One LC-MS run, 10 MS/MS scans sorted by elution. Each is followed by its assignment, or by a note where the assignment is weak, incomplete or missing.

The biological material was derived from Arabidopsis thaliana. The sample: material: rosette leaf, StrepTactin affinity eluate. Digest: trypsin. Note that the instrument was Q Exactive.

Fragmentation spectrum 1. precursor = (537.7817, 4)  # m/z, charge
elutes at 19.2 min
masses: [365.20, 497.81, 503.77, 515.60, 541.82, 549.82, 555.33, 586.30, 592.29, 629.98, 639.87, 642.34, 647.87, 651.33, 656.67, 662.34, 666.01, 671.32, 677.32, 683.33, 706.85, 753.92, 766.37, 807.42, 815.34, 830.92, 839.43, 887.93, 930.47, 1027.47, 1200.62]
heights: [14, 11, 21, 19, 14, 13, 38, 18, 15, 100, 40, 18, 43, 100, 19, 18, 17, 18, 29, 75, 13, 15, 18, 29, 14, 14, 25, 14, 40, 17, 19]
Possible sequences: no confident match

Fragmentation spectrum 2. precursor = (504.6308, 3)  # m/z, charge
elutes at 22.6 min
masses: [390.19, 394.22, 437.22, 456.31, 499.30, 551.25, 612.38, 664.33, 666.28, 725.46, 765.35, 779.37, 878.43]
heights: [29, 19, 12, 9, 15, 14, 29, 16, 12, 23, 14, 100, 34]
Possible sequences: {"GIHTLHQLLNLPR": "90%"}
Marked peaks: 612.38 (y5) | 725.46 (y6) | 394.22 (b7^2) | 499.30 (y4)

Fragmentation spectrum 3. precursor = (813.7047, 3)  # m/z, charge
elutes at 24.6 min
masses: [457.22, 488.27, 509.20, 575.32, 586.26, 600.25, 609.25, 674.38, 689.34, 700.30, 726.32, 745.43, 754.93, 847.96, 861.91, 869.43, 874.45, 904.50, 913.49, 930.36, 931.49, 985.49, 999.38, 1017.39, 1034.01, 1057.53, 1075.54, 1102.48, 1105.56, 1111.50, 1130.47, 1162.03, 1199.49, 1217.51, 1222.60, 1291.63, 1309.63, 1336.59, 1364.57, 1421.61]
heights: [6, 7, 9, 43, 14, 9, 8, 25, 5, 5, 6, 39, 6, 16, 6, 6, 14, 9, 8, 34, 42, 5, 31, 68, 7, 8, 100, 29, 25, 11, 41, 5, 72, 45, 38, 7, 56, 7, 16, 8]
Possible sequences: {"RGDGAENDDSLSFGSGEAVSALER": "99%"}
Marked peaks: 1075.54 (y11) | 1199.49 (b12-H2O) | 1017.39 (b10) | 1309.63 (y13) | 1217.51 (b12) | 575.32 (y5) | 931.49 (y9) | 1130.47 (b11) | 745.43 (y7) | 1222.60 (y12) | 930.36 (b9) | 999.38 (b10-H2O) | 1102.48 (a11) | 674.38 (y6) | 1364.57 (b13) | 586.26 (b6) | 874.45 (y8) | 600.25 (b12-H2O^2) | 509.20 (b10^2) | 913.49 (y9-H2O) | 609.25 (b12^2) | 1421.61 (b14) | 1057.53 (y11-H2O) | 1291.63 (y13-H2O) | 488.27 (y4) | 1336.59 (a13) | 861.91 (y17-NH3^2) | 457.22 (b5) | 700.30 (b7)

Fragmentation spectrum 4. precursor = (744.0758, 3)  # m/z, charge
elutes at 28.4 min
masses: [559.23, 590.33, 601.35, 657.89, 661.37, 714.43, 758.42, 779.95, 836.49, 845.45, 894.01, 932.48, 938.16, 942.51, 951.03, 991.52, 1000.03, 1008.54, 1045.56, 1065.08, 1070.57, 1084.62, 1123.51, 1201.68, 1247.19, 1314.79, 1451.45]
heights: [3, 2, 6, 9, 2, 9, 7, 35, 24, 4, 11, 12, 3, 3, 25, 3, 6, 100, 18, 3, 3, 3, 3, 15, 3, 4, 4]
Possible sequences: no peptide assigned

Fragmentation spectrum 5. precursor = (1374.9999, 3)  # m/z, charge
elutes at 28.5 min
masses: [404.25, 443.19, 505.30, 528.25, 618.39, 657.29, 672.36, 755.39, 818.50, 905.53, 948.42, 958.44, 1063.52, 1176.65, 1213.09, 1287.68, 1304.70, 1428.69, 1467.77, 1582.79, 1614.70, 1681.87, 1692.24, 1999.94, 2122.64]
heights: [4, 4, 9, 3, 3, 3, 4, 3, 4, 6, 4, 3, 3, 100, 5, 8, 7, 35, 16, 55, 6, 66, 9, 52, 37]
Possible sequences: {"LVAGEQAATSEKDQPSWSNPDMVVDYQPSSSSLITIGSK": "90%"}
From protein: (thale cress) hypothetical protein (At3g29240, A0A384KBC8)
Marked peaks: 1176.65 (y12) | 1681.87 (y16) | 1582.79 (y15) | 1999.94 (b19) | 1428.69 (b14) | 1467.77 (y14) | 505.30 (y5) | 1287.68 (y13-NH3) | 1304.70 (y13) | 905.53 (y9) | 404.25 (y4) | 818.50 (y8) | 657.29 (int PDMVVD)

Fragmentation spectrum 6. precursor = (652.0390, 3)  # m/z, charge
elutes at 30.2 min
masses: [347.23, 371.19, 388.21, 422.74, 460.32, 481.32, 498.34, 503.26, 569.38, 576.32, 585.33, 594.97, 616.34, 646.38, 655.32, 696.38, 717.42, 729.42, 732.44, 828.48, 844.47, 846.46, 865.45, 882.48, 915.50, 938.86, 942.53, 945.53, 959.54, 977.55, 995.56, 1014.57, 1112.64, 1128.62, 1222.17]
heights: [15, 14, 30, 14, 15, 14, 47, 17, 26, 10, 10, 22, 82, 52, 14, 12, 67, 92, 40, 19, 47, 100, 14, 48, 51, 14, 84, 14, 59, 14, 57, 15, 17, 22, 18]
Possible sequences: {"AKWQGTPLLLEAGELISK": "90%"}
Marked peaks: 846.46 (y8) | 942.53 (y9-NH3) | 717.42 (y7) | 959.54 (y9) | 995.56 (b9) | 646.38 (y6) | 882.48 (b8) | 347.23 (y3) | 460.32 (y4) | 865.45 (b8-NH3) | 371.19 (int LEAG) | 655.32 (b6-NH3) | 977.55 (b9-H2O)

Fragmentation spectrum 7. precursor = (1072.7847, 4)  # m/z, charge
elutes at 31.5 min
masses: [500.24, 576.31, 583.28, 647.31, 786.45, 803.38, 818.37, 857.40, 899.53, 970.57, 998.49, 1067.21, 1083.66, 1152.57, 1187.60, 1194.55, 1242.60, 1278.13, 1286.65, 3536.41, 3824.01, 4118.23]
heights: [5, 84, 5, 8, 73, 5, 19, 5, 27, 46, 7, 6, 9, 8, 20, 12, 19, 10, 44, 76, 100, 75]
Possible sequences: {"EIEQFGNPPVFTAEDTTKVPEVQEESSDTIALPIPGQFK": "60%"}
Marked peaks: 576.31 (y5) | 786.45 (y7) | 970.57 (y9) | 899.53 (y8) | 818.37 (b7) | 1083.66 (y10) | 647.31 (b5) | 583.28 (int PEVQE)

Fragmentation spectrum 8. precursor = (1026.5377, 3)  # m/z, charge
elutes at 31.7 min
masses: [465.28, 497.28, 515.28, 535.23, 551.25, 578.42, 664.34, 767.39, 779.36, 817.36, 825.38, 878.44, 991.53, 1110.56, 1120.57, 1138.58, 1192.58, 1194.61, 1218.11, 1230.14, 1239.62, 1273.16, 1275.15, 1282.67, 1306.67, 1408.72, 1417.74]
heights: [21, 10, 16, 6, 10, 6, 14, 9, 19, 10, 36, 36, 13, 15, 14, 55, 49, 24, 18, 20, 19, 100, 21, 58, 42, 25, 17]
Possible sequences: unidentified

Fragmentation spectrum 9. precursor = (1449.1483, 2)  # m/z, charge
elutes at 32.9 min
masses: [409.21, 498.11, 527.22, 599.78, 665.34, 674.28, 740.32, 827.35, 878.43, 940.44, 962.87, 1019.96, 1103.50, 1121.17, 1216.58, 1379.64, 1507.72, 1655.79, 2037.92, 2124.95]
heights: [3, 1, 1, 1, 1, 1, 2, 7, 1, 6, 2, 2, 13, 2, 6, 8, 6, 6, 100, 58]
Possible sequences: {"VGWSDEVSPGNDFQYIYLSSEDYAR": "90%"}
From protein: Acetyl-CoA carboxylase 2 (ACC2, F4I1L3)
Marked peaks: 2037.92 (y17) | 2124.95 (y18) | 1103.50 (y9) | 1379.64 (y11) | 827.35 (y7) | 940.44 (y8) | 1216.58 (y10) | 740.32 (y6) | 674.28 (b6) | 527.22 (b5-H2O)

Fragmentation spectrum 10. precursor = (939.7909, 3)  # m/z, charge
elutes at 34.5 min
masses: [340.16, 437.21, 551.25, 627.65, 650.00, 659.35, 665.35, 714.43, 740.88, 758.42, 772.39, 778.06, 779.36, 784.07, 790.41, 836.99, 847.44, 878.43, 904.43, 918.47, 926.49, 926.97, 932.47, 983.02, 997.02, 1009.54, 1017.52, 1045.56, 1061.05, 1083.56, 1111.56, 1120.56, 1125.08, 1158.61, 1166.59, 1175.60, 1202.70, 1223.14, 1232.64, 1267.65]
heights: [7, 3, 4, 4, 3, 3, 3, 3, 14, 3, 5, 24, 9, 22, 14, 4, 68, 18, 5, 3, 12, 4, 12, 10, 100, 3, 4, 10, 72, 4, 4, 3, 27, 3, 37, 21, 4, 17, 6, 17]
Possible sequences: no reliable match